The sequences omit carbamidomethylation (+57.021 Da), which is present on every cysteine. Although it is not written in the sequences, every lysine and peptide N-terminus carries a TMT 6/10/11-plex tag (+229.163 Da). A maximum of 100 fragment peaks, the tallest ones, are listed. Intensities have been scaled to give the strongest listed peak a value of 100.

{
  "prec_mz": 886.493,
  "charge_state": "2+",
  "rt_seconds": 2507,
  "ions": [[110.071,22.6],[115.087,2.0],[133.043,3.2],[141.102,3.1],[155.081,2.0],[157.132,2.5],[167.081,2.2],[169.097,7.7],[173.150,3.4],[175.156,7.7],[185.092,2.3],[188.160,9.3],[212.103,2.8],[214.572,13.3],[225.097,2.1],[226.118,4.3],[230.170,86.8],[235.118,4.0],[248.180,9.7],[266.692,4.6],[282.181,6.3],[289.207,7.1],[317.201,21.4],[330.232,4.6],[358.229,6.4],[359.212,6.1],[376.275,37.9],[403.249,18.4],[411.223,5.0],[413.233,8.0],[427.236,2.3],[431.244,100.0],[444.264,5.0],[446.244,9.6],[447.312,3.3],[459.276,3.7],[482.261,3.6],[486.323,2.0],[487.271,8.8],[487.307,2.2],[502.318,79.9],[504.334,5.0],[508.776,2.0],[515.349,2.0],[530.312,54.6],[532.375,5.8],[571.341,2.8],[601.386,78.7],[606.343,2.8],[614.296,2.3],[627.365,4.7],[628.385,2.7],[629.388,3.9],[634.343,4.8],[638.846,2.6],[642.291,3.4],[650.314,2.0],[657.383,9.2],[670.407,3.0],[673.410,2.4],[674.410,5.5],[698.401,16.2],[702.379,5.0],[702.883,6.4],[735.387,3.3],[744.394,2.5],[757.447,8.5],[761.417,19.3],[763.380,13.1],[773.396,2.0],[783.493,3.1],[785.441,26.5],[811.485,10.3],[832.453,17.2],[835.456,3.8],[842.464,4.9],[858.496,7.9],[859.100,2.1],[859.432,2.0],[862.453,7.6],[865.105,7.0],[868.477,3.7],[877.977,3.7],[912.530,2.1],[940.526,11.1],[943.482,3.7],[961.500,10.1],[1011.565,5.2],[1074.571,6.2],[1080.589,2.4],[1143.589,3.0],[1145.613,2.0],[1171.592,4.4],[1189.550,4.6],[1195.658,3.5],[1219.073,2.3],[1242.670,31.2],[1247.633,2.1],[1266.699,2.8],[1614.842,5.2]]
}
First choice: SNVPALEACPQK (confident)
Mods: only the fixed ones
Elemental formula: C71[13C]8H132N18[15N]2O23S
Calculated monoisotopic mass: 1770.9704 Da
Share of listed intensity explained: 68%
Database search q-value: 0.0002
Order not fixed by the main ion series: none
Interpreted peaks:
mz,ion
133.04,imm C(cam)
141.10,internal PA-CO
169.10,internal PA
226.12,internal PQ
230.17,intact tag
282.18,internal PAL
289.21,a1
317.20,b1
376.28,y1
403.25,a2
411.22,internal PALE
413.23,b2-H2O
431.24,b2
482.26,internal PALEA
486.32,y2-H2O
487.31,y2-NH3
502.32,a3
504.33,y2
530.31,b3
601.39,y3
627.37,b4
642.29,internal PALEAC
670.41,a5
698.40,b5
744.39,y4-NH3
761.42,y4
783.49,a6
811.49,b6
832.45,y5
877.98,precursor-NH3^2+
912.53,a7
940.53,b7
943.48,y6-H2O
961.50,y6
1011.57,b8
1074.57,y7
1145.61,y8
1171.59,b9
1242.67,y9
Probable second peptide in the scan: QEFEVM[Oxidation]EDHAGTYGLGDRK/3 at m/z 886.10, with b2 487.27, y2 532.38, b3 634.34, b4 763.38, b5 862.45, y9 1195.66, y10 1266.70

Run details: Protein cleavage by trypsin.